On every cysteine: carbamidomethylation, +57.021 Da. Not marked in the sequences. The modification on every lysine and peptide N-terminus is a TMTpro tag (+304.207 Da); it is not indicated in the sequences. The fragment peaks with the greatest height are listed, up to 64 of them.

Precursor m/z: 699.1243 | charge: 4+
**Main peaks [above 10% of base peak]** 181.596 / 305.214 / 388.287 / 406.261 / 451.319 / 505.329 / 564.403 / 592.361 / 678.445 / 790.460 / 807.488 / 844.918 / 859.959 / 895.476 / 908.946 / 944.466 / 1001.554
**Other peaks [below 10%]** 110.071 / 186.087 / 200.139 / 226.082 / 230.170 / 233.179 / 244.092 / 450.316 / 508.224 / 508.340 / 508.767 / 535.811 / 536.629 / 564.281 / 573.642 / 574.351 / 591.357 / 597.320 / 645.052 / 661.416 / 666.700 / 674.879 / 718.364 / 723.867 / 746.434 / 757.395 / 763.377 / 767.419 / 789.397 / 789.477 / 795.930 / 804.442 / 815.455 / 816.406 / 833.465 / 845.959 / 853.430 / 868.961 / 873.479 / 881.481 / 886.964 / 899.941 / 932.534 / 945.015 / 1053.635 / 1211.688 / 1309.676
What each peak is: 110.071 imm. H; 186.087 int(GQ); 226.082 int(EN-H2O); 244.092 int(EN); 305.214 whole tag; 406.261 b_1; 451.319 y_1; 505.329 b_2; 564.403 y_2; 574.351 b_3-H2O; 592.361 b_3; 661.416 y_3-NH3; 674.879 b_11-H3PO4^2+; 678.445 y_3; 723.867 b_11^2+; 746.434 b_5; 767.419 b_13-H3PO4^2+; 789.477 y_4-H2O; 790.460 y_4-NH3; 795.930 b_14-H3PO4^2+; 807.488 y_4; 815.455 b_6-H2O; 816.406 b_13^2+; 833.465 b_6; 844.918 b_14^2+; 859.959 b_15-H3PO4^2+; 895.476 b_16-H3PO4^2+; 899.941 b_15-H2O^2+; 908.946 b_15^2+; 932.534 b_7; 944.466 b_16^2+; 945.015 b_17-H3PO4^2+; 1001.554 b_8-H3PO4; 1211.688 b_10-H3PO4; 1309.676 b_10
Best candidate: TVSPGSVS[Phospho]PIHGQGQAVENLK (0.99)
Intensity explained: 71%
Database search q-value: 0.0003
Measured neutral mass: 2792.468 Da

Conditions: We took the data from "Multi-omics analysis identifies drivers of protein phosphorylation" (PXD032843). The biological material was derived from Mus musculus. Sample details: strain: Collaborative Cross strains (mixed in multiplex); material: heart; treatment: fasted 6 hours; extract: Fe-NTA phosphopeptide enrichment; multiplexed samples: male and female mice of 58 Collaborative Cross strains plus pooled reference. Peptides were generated by digestion with trypsin. Fragmentation by HCD.